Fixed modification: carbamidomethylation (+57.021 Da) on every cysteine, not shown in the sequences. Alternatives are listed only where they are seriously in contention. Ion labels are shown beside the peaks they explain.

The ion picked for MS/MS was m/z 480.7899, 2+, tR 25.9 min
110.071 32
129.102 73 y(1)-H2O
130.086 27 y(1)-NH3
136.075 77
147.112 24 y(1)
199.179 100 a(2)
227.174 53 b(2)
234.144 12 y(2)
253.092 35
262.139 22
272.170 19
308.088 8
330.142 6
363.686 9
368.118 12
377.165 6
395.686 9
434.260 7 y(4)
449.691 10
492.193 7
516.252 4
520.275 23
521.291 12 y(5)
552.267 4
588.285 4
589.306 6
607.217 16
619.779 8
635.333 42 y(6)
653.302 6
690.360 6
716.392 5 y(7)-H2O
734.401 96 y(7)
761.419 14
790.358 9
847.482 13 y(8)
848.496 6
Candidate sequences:
1. LLVNSSLSK, almost certain
Modified residues: none
Precursor error: +0.1 ppm

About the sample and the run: Digest: trypsin. Data were collected with HCD fragmentation on Orbitrap Fusion Lumos.